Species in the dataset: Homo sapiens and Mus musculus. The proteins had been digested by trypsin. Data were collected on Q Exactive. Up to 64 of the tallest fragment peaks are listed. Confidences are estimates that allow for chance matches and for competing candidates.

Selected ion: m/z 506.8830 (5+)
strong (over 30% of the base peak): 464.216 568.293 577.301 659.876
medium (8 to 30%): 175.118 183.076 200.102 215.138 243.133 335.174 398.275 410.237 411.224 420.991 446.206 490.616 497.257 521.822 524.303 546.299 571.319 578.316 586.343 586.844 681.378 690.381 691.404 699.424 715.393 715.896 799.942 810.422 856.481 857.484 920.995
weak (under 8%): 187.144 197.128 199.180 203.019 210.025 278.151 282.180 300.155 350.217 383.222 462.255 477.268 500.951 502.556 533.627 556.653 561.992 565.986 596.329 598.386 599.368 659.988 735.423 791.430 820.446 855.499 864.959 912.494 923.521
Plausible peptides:
  KGVITVKDGKTLNDELEIIEGMK [90%]
Modified residues: none
Calculated mass: 2529.3724 Da
Precursor error: +2.5 ppm
Observed mass: 2529.379 Da
Residues whose order the peaks leave open: K1-I4, T5-V6, K7-D14, M22-K23
Peak assignments:
* 278.15 = y2
* 335.17 = y3
* 464.22 = y4
* 577.30 = y5
* 690.38 = y6
* 398.28 = b4
* 598.39 = b6
* 735.42 = b14²⁺
* 490.62 = b14³⁺
* 799.94 = b15²⁺
* 533.63 = b15³⁺
* 856.48 = b16²⁺
* 571.32 = b16³⁺
* 921.00 = b17²⁺
* 446.21 = y4-H2O
* 791.43 = b15-NH3²⁺
* 912.49 = b17-NH3²⁺
* 300.16 = internal IEG